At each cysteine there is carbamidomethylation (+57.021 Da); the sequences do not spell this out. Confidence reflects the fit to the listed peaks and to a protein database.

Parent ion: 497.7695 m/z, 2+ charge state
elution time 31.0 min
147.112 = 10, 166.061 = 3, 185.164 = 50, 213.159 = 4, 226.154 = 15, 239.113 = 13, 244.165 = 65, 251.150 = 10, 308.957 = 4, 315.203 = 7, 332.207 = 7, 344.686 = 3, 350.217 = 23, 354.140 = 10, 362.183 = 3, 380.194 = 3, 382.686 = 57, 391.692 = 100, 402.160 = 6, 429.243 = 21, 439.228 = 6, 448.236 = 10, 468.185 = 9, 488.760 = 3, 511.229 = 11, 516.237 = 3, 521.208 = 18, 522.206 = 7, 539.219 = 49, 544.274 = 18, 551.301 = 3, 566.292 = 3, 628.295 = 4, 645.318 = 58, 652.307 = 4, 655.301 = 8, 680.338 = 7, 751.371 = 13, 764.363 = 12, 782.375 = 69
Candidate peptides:
#1 VIHTDNAPK [99%]
Modified residues: none
Elemental formula: C43H71N13O14
Calculated mass: 993.5243 Da
Mass error: +0.1 ppm
Explained intensity: 84%
Backbone bonds with an ion: 8 of 8
Matched peaks: y1 (147.112), y2 (244.165), y3 (315.203), y4 (429.243), y5 (544.274), y6 (645.318), y7 (782.375), y7++ (391.692), y8++ (448.236), b2 (213.159), b3 (350.217), b5 (566.292), b6 (680.338), b7 (751.371), y2-H2O (226.154), y6-NH3 (628.295), y7-H2O (764.363), y7-H2O++ (382.686), y8-H2O++ (439.228), b3-H2O (332.207), a2 (185.164), p-H2O++ (488.760), internal-HT (239.113), internal-IH (251.150), internal-HTD (354.140), internal-TDNA (402.160), internal-HTDN (468.185)

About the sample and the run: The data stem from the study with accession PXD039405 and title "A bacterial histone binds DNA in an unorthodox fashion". Sample details: organism: Bdellovibrio bacteriovorus; material: cells; extract: whole cell extract; method: Q Exactive, HCD, 120 min gradient. Proteolysis was carried out with trypsin. Fragmentation technique: HCD.